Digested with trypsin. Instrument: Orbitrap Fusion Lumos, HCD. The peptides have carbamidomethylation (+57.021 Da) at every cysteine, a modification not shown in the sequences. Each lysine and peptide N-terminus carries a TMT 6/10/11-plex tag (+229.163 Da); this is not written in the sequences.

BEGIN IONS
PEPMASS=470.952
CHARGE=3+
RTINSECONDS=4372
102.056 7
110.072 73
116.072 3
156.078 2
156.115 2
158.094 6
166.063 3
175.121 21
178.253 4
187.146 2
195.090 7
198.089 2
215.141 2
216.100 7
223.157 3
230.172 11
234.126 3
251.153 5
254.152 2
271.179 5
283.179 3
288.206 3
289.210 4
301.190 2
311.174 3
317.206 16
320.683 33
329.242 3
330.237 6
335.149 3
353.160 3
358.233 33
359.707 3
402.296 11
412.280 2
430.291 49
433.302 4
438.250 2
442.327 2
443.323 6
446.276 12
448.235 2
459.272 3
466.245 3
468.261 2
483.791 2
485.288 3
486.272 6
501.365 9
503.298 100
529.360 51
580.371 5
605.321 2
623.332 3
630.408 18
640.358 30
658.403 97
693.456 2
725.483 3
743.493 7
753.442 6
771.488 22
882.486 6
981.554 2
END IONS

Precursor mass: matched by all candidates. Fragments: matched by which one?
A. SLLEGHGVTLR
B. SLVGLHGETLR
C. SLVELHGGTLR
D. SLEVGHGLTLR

Answer: C

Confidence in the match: 0.99
Fragment annotation:
175.121 → y1
288.206 → y2
446.276 → y4
503.298 → y5
640.358 → y6
320.683 → y6++
753.442 → y7
882.486 → y8
981.554 → y9
317.206 → b1
430.291 → b2
529.360 → b3
658.403 → b4
771.488 → b5
158.094 → y1-NH3
271.179 → y2-NH3
485.288 → y5-H2O
486.272 → y5-NH3
623.332 → y6-NH3
412.280 → b2-H2O
289.210 → a1
402.296 → a2
501.365 → a3
630.408 → a4
743.493 → a5
187.146 → TL-CO internal
195.090 → HG internal
198.089 → GGT-H2O internal
215.141 → TL internal
216.100 → GGT internal
223.157 → LH-CO internal
251.153 → LH internal
353.160 → HGGT internal
102.056 → imm E
110.072 → imm H
230.172 → intact tag